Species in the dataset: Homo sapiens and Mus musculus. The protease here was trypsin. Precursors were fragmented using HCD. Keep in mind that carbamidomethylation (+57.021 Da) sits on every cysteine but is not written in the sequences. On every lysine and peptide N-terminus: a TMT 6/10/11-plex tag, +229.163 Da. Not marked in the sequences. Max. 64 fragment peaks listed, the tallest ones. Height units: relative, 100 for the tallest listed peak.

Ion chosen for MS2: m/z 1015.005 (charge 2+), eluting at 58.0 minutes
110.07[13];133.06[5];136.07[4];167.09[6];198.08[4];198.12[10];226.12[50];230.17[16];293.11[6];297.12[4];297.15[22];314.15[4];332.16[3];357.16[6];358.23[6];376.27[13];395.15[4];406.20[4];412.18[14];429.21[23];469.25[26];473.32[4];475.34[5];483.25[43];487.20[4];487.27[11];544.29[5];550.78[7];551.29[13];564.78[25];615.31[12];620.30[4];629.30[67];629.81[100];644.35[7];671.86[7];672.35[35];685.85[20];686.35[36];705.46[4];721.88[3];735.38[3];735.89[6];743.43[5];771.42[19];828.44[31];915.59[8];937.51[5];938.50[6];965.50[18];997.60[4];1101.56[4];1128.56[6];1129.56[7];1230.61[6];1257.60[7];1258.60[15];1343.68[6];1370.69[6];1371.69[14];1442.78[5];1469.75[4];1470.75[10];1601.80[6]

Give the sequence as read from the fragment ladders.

The precursor appears at m/z 1015.005 with charge 2+; its neutral mass is 2027.995 Da.

y ladder as read from the C-terminus, with water plus a proton (19.018) as the base:
y1 133.06: +114.04 = N
y3 332.16: +199.10 = a mass that would fit A + Q
y4 429.21: +97.05 = P
y? 1258.60: +829.39 = a gap of unknown composition
From the end of the y ladder to the whole peptide (MH+): 770.40 = a gap of unknown composition

Reading the b ions from the N-terminus, with a proton (1.007) as the start:
b1 358.23: +357.22 = Q with the terminal +229.16
b2 487.27: +129.04 = E
b3 544.29: +57.02 = G
b4 672.35: +128.06 = Q
b5 771.42: +99.07 = V
b6 828.44: +57.02 = G
b7 965.50: +137.06 = H
b8 1128.56: +163.06 = Y
b9 1257.60: +129.04 = E
b10 1370.69: +113.09 = L/I
b11 1469.75: +99.06 = V

b 1469.75 plus y 429.21 differs from the neutral mass plus two protons by 131.05 = M

That gives QEGQVGHYELVMP<gap 199.10>N; these steps do not settle the rest. L stands for leucine or isoleucine, which have the same mass.

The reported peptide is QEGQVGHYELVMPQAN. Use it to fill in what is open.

- QA: calculated 199.096, observed 199.10
Peptide mass: 2027.994 Da (calculated).

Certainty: confident, 99%
Fragment ions:
imm H	110.07
y1	133.06
imm Y	136.07
internal PQ-CO	198.12
internal PQ	226.12
intact tag	230.17
internal YE	293.11
internal PQA	297.15
y3-H2O	314.15
y3	332.16
internal MPQ	357.16
b1	358.23
internal YEL	406.20
y4-NH3	412.18
y4	429.21
b2-H2O	469.25
b2	487.27
b3	544.29
b8^2+	564.78
b9-H2O^2+	620.30
b9^2+	629.30
b9^2+ iso1	629.81
a4	644.35
b4	672.35
b10^2+	685.85
b11^2+	735.38
b5	771.42
b6	828.44
a7	937.51
b7	965.50
b8	1128.56
b8 iso1	1129.56
b9	1257.60
y11	1258.60
b10	1370.69
b11	1469.75